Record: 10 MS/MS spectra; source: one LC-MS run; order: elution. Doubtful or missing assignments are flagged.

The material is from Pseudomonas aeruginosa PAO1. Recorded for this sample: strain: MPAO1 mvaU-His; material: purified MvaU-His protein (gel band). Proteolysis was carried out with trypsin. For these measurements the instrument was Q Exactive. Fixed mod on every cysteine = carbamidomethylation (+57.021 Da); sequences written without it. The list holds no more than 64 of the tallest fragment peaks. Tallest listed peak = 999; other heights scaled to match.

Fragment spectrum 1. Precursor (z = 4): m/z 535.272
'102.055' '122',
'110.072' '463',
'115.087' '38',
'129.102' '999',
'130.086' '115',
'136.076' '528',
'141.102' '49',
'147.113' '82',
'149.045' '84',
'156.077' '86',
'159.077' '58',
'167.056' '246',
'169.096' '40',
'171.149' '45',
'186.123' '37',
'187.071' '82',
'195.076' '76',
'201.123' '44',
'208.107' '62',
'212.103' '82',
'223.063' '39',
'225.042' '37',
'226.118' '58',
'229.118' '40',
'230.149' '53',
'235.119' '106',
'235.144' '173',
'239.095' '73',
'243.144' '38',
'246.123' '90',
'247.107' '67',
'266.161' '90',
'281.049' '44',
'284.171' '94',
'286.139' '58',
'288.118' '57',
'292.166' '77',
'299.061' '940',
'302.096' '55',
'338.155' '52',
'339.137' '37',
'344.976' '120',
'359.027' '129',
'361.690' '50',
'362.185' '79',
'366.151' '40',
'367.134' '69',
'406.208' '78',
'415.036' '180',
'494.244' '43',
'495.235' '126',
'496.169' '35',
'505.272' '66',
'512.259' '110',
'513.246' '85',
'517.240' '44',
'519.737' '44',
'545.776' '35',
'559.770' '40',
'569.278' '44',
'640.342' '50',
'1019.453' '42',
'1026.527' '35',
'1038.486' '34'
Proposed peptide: QYKN[Deamidated]PHTGEVIETKGGNHK
Confidence: 0.45
Could also be: QYKNPHTGEVIETKGGN[Deamidated]HK (prob. 0.05); Q[Deamidated]YKNPHTGEVIETKGGNHK (prob. 0.05)
Observed mass: 2137.059 Da
Fragment assignments, taking the likeliest candidate:
m/z 102.055: immonium E
m/z 110.072: immonium H
m/z 129.102: y1-H2O
m/z 130.086: y1-NH3
m/z 136.076: immonium Y
m/z 147.113: y1
m/z 243.144: internal KGG
m/z 266.161: y2-H2O
m/z 284.171: y2
m/z 286.139: internal GEV
m/z 288.118: internal TGE
m/z 366.151: internal GGNH
m/z 495.235: y5-NH3
m/z 512.259: y5
m/z 517.240: b4-H2O
m/z 519.737: b9-H2O++
m/z 569.278: b10-H2O++
m/z 640.342: y6

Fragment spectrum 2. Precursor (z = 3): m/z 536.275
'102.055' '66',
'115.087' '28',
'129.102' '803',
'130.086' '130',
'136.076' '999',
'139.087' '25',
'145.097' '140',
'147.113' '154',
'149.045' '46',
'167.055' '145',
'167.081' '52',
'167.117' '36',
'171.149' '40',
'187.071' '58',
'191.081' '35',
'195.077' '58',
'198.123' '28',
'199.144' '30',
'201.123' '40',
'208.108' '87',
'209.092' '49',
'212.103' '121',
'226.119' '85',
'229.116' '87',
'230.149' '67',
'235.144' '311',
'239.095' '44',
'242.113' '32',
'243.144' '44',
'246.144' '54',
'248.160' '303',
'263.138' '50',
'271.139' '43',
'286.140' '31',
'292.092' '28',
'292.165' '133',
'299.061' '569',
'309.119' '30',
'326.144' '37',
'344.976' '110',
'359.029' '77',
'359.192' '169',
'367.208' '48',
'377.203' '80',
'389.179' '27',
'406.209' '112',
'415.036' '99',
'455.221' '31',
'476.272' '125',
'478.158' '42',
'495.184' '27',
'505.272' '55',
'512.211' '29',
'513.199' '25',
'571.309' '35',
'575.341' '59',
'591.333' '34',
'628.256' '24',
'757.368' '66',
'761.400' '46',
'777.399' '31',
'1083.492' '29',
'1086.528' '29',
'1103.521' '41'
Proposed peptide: VYKNPENGEVVETK isolated at M+1
Confidence: 0.95
Observed mass: 1605.803 Da (M+1 peak)
Fragment assignments:
m/z 102.055: immonium E
m/z 129.102: y1-H2O
m/z 130.086: y1-NH3
m/z 136.076: immonium Y
m/z 147.113: y1
m/z 230.149: y2-H2O
m/z 235.144: a2
m/z 248.160: y2
m/z 263.138: b2
m/z 286.140: internal GEV
m/z 359.192: y3-H2O
m/z 377.203: y3
m/z 406.209: internal YKN
m/z 476.272: y4
m/z 505.272: b4
m/z 575.341: y5
m/z 761.400: y7

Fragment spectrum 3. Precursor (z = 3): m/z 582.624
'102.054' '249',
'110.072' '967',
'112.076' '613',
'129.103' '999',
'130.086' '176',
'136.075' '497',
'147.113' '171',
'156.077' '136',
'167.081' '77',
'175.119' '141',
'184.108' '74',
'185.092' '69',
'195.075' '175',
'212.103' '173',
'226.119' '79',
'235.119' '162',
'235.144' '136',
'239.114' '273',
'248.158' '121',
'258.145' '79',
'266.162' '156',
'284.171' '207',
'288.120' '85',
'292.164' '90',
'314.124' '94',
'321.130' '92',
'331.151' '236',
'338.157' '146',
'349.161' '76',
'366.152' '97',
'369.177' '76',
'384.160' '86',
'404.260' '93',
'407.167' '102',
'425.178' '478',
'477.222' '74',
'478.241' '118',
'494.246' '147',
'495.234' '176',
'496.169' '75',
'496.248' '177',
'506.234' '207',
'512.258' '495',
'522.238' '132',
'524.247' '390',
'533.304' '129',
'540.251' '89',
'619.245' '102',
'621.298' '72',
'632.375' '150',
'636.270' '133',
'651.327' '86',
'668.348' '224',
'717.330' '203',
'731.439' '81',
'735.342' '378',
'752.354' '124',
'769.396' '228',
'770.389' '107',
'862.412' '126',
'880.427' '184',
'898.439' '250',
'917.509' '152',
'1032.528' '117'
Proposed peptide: NPHTGEVIETK[Formyl]GGNHK
Confidence: 0.85
Observed mass: 1744.850 Da
Fragment assignments:
m/z 102.054: immonium E
m/z 110.072: immonium H
m/z 129.103: y1-H2O
m/z 130.086: y1-NH3
m/z 147.113: y1
m/z 184.108: a2
m/z 195.075: b2-NH3
m/z 212.103: b2
m/z 266.162: y2-H2O
m/z 284.171: y2
m/z 288.120: internal TGE
m/z 331.151: b3-H2O
m/z 349.161: b3
m/z 366.152: internal GGNH
m/z 425.178: internal HTGE
m/z 495.234: y5-NH3
m/z 512.258: y5
m/z 619.245: b6-NH3
m/z 621.298: internal PHTGEV
m/z 636.270: b6
m/z 651.327: y6-NH3
m/z 668.348: y6
m/z 717.330: b7-H2O
m/z 735.342: b7
m/z 769.396: y7
m/z 880.427: y8-H2O
m/z 898.439: y8

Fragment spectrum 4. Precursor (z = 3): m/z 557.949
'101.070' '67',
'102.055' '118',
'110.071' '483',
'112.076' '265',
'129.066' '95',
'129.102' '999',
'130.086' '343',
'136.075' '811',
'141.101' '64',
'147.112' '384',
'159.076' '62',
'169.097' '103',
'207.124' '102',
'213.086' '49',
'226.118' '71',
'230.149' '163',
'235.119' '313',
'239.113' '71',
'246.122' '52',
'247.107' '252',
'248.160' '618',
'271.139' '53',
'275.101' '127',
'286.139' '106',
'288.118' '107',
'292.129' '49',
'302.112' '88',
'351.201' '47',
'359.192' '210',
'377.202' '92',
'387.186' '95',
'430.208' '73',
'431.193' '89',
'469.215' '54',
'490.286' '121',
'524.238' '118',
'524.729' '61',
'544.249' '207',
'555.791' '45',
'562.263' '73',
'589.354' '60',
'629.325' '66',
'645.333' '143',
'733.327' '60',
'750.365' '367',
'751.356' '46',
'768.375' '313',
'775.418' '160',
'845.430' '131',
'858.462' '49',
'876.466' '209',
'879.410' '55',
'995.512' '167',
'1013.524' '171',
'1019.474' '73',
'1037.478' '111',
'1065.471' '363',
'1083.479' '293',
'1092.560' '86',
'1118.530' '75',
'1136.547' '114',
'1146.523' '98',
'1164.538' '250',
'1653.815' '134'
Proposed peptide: QYK[Formyl]NPHTGEVIETK
Confidence: 0.85
Observed mass: 1670.825 Da
Fragment assignments:
m/z 101.070: a1
m/z 102.055: immonium E
m/z 110.071: immonium H
m/z 129.102: y1-H2O
m/z 130.086: y1-NH3
m/z 136.075: immonium Y
m/z 147.112: y1
m/z 159.076: internal TG
m/z 207.124: internal PH-CO
m/z 230.149: y2-H2O
m/z 235.119: internal PH
m/z 239.113: internal HT
m/z 248.160: y2
m/z 271.139: internal K[Formyl]N
m/z 275.101: b2-NH3
m/z 286.139: internal GEV
m/z 288.118: internal TGE
m/z 292.129: b2
m/z 359.192: y3-H2O
m/z 377.202: y3
m/z 387.186: internal TGEV
m/z 430.208: b3-H2O
m/z 431.193: b3-NH3
m/z 469.215: b8-NH3++
m/z 490.286: y4
m/z 544.249: b4-H2O
m/z 555.791: y10++
m/z 562.263: b4
m/z 589.354: y5
m/z 775.418: y7
m/z 858.462: y8-H2O
m/z 876.466: y8
m/z 879.410: b7-H2O
m/z 995.512: y9-H2O
m/z 1013.524: y9
m/z 1065.471: b9-H2O
m/z 1083.479: b9
m/z 1092.560: y10-H2O
m/z 1164.538: b10-H2O

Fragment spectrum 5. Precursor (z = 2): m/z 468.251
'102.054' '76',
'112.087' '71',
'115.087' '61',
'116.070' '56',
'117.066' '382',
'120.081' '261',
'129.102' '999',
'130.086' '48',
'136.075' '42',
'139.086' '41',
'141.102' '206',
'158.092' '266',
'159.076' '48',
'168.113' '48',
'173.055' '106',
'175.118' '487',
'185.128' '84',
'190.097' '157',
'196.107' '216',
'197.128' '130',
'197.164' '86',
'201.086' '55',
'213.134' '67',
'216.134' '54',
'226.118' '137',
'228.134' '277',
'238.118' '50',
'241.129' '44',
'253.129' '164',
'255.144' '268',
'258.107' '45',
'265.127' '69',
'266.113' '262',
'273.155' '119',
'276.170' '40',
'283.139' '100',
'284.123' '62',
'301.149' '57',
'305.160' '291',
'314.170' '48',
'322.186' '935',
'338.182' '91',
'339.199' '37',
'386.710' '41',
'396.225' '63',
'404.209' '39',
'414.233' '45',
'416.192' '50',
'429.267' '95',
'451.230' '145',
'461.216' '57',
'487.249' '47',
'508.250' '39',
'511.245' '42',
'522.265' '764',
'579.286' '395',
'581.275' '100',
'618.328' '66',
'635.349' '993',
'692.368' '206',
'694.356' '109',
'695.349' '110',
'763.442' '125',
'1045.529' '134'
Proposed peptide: KLS[Formyl]GYPSR
Confidence: 0.35
Could also be: KS[Formyl]LGYPSR (prob. 0.25); K[Formyl]LSGYPSR (prob. 0.10); [Formyl]-KLSGYPSR (prob. 0.10)
Observed mass: 934.487 Da
Fragment assignments, taking the likeliest candidate:
m/z 112.087: immonium R-NH3
m/z 136.075: immonium Y
m/z 158.092: y1-NH3
m/z 175.118: y1
m/z 339.199: b3-H2O
m/z 396.225: b4-H2O
m/z 414.233: b4
m/z 522.265: y4
m/z 579.286: y5

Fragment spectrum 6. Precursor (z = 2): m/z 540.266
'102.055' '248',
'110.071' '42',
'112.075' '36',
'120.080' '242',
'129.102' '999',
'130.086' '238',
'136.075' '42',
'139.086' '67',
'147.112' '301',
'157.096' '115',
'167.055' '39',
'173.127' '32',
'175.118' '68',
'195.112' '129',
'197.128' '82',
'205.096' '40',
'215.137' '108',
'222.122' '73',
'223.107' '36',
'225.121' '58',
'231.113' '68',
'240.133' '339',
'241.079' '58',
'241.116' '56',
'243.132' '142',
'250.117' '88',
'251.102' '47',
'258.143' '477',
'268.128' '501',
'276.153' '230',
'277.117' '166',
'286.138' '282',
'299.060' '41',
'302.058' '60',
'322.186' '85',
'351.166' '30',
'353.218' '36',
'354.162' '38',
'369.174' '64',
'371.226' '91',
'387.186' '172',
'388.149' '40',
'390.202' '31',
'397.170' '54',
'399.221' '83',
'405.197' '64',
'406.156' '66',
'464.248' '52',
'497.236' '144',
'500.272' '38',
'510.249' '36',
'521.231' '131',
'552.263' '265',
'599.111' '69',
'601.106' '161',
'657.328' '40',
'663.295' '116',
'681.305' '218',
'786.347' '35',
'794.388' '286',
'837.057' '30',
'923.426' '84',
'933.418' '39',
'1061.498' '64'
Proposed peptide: [Formyl]-KELEFEEK
Confidence: 0.90
Observed mass: 1078.517 Da
Fragment assignments:
m/z 102.055: immonium E
m/z 120.080: immonium F
m/z 129.102: a1
m/z 130.086: y1-NH3
m/z 147.112: y1
m/z 157.096: b1
m/z 215.137: internal EL-CO
m/z 225.121: internal EL-H2O
m/z 243.132: internal EL
m/z 258.143: a2
m/z 268.128: b2-H2O
m/z 276.153: y2
m/z 277.117: internal EF
m/z 286.138: b2
m/z 371.226: a3
m/z 387.186: y3-H2O
m/z 388.149: internal EFE-H2O
m/z 390.202: internal LEF
m/z 399.221: b3
m/z 405.197: y3
m/z 406.156: internal EFE
m/z 510.249: b4-H2O
m/z 552.263: y4
m/z 663.295: y5-H2O
m/z 681.305: y5
m/z 794.388: y6
m/z 923.426: y7
m/z 933.418: b7

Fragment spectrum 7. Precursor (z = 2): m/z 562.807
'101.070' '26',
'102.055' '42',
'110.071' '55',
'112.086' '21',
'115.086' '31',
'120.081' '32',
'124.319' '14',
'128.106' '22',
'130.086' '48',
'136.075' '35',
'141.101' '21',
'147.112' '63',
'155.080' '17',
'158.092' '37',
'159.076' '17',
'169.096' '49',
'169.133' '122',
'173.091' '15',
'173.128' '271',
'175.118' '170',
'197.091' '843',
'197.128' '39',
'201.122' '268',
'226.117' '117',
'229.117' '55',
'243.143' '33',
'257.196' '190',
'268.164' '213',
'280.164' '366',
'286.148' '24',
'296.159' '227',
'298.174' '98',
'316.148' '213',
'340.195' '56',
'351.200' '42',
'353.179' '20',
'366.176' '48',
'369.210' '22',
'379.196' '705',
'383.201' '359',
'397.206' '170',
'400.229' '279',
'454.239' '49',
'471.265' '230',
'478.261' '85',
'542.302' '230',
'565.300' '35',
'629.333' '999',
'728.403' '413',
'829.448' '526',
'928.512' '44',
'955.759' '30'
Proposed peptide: [Formyl]-APVTVSAAPQR
Confidence: 0.90
Observed mass: 1123.599 Da
Fragment assignments:
m/z 101.070: immonium Q
m/z 112.086: immonium R-NH3
m/z 158.092: y1-NH3
m/z 159.076: internal SA
m/z 169.096: a2
m/z 169.133: internal PV-CO
m/z 173.128: internal VT-CO
m/z 175.118: y1
m/z 197.091: b2
m/z 197.128: internal PV
m/z 201.122: internal VT
m/z 226.117: internal PQ
m/z 268.164: a3
m/z 280.164: internal PVT-H2O
m/z 286.148: y2-NH3
m/z 296.159: b3
m/z 298.174: internal PVT
m/z 369.210: a4
m/z 379.196: b4-H2O
m/z 383.201: y3-NH3
m/z 397.206: b4
m/z 400.229: y3
m/z 454.239: y4-NH3
m/z 471.265: y4
m/z 478.261: b5-H2O
m/z 542.302: y5
m/z 565.300: b6-H2O
m/z 629.333: y6
m/z 728.403: y7
m/z 829.448: y8
m/z 928.512: y9

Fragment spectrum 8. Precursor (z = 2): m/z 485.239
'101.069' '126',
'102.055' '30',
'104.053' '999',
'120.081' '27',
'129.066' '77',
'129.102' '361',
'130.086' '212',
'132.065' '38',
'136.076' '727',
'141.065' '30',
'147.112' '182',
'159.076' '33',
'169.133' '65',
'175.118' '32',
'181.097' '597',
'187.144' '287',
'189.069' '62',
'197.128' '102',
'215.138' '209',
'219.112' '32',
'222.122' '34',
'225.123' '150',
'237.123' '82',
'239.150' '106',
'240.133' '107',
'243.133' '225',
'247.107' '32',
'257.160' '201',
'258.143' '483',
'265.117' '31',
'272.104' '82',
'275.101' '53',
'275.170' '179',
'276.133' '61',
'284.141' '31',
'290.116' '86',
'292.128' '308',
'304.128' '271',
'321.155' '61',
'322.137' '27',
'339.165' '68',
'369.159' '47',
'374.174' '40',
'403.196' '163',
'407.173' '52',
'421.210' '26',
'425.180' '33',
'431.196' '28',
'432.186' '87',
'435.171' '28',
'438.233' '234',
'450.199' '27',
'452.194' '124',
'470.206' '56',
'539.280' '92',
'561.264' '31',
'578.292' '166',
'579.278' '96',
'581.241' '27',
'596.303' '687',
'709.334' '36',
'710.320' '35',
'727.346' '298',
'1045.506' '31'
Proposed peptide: [Formyl]-TLMGTYQK
Confidence: 0.85
Observed mass: 968.463 Da
Fragment assignments:
m/z 102.055: a1
m/z 104.053: immonium M
m/z 129.102: y1-H2O
m/z 130.086: y1-NH3
m/z 136.076: immonium Y
m/z 141.065: internal GT-H2O
m/z 147.112: y1
m/z 159.076: internal GT
m/z 189.069: internal MG
m/z 215.138: a2
m/z 225.123: b2-H2O
m/z 237.123: internal TY-CO
m/z 243.133: b2
m/z 247.107: internal TY-H2O
m/z 257.160: y2-H2O
m/z 258.143: y2-NH3
m/z 265.117: internal TY
m/z 272.104: internal MGT-H2O
m/z 275.170: y2
m/z 290.116: internal MGT
m/z 292.128: internal YQ
m/z 304.128: internal GTY-H2O
m/z 322.137: internal GTY
m/z 374.174: b3
m/z 421.210: y3-NH3
m/z 431.196: b4
m/z 438.233: y3
m/z 450.199: internal GTYQ
m/z 539.280: y4
m/z 578.292: y5-H2O
m/z 579.278: y5-NH3
m/z 596.303: y5
m/z 709.334: y6-H2O
m/z 710.320: y6-NH3
m/z 727.346: y6

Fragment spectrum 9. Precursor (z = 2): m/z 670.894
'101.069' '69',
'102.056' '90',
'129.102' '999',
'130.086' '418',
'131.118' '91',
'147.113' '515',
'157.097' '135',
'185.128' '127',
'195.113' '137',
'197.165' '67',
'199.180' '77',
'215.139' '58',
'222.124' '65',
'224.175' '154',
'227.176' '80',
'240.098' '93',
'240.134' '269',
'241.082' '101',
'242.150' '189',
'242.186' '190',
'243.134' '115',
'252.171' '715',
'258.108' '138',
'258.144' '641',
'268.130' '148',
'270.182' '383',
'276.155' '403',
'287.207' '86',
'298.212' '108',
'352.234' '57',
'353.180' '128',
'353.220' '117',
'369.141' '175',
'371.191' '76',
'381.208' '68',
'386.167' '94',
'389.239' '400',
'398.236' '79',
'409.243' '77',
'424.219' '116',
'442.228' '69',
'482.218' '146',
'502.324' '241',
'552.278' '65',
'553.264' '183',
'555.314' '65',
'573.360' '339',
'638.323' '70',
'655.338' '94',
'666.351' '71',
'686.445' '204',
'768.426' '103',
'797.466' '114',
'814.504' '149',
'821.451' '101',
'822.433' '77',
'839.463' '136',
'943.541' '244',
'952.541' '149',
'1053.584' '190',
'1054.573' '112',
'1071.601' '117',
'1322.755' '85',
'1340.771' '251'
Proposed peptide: [Formyl]-KLQEQLALLEK
Confidence: 0.90
Observed mass: 1339.773 Da
Fragment assignments:
m/z 102.056: immonium E
m/z 129.102: a1
m/z 130.086: y1-NH3
m/z 147.113: y1
m/z 157.097: b1
m/z 185.128: internal LA
m/z 199.180: internal LL-CO
m/z 215.139: internal LE-CO
m/z 227.176: internal LL
m/z 240.098: internal QE-H2O
m/z 242.150: internal LQ
m/z 242.186: a2
m/z 243.134: internal LE
m/z 252.171: b2-H2O
m/z 258.108: internal QE
m/z 258.144: y2-H2O
m/z 270.182: b2
m/z 276.155: y2
m/z 298.212: internal LAL
m/z 353.180: internal LQE-H2O
m/z 371.191: internal LQE
m/z 386.167: internal QEQ
m/z 389.239: y3
m/z 398.236: b3
m/z 442.228: internal EQLA
m/z 502.324: y4
m/z 573.360: y5
m/z 655.338: b5
m/z 686.445: y6
m/z 768.426: b6
m/z 814.504: y7
m/z 821.451: b7-H2O
m/z 822.433: b7-NH3
m/z 839.463: b7
m/z 943.541: y8
m/z 952.541: b8
m/z 1053.584: y9-H2O
m/z 1054.573: y9-NH3
m/z 1071.601: y9
m/z 1340.771: p

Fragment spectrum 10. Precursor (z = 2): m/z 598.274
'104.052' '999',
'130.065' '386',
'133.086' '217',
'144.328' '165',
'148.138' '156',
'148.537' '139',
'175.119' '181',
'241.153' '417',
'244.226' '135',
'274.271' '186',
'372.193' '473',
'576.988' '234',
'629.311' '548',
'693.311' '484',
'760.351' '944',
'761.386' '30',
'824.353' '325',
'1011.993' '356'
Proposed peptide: [Formyl]-VLMMAWM[Oxidation]NR
Confidence: 0.80
Could also be: [Formyl]-VLMMAW[Oxidation]MNR (prob. 0.05)
Observed mass: 1194.533 Da
Fragment assignments, taking the likeliest candidate:
m/z 104.052: immonium M
m/z 175.119: y1
m/z 241.153: b2
m/z 372.193: b3
m/z 629.311: y5-CH4SO
m/z 693.311: y5
m/z 760.351: b6
m/z 824.353: y6